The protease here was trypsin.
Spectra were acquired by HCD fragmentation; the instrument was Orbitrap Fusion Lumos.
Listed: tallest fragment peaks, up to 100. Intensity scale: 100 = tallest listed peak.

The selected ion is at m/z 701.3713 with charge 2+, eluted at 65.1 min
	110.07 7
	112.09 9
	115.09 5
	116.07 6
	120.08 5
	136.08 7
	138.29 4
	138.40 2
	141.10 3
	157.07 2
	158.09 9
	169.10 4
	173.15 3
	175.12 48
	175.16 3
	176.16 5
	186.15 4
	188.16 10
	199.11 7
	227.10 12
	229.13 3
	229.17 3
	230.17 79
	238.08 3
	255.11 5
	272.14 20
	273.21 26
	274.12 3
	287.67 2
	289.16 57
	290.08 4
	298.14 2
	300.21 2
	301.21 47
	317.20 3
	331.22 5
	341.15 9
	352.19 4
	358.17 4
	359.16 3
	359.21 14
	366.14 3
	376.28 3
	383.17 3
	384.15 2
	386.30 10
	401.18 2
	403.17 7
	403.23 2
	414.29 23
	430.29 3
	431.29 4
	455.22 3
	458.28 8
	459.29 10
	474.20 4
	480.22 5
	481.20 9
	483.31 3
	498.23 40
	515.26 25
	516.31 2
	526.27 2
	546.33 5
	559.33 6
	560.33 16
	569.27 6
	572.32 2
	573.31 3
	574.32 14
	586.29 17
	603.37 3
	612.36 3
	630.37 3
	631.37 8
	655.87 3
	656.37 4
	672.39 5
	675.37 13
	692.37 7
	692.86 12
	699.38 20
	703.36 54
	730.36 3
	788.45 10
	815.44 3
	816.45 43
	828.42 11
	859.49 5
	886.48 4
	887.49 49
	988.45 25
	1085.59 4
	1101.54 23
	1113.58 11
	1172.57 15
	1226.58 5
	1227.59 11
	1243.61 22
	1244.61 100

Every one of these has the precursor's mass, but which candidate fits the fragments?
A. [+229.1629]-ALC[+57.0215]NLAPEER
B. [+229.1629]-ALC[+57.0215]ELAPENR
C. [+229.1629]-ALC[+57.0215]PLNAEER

Option B. Matched b and y ions: 8 for A, 15 for B and 8 for C.

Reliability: almost certain
Annotation: y_1 (175.12); y_2 (289.16); y_4 (515.26); y_5 (586.29); y_6 (699.38); y_7 (828.42); y_8 (988.45); y_9 (1101.54); b_1 (301.21); b_2 (414.29); b_3 (574.32); b_4 (703.36); b_5 (816.45); b_6 (887.49); b_8 (1113.58); y_1-NH3 (158.09); y_2-NH3 (272.14); y_3-NH3 (401.18); y_4-NH3 (498.23); y_5-NH3 (569.27); a_1 (273.21); a_2 (386.30); a_3 (546.33); a_4 (675.37); a_5 (788.45); a_6 (859.49); a_8 (1085.59); parent-H2O++ (692.37); parent-NH3++ (692.86); AP-CO internal (141.10); AP internal (169.10); PE-CO internal (199.11); PE internal (227.10); LC[+57.0215] internal (274.12); C[+57.0215]E internal (290.08); APE internal (298.14); PEN internal (341.15); LC[+57.0215]E internal (403.17); C[+57.0215]ELA internal (474.20); imm R-NH3 (112.09); intact tag (230.17)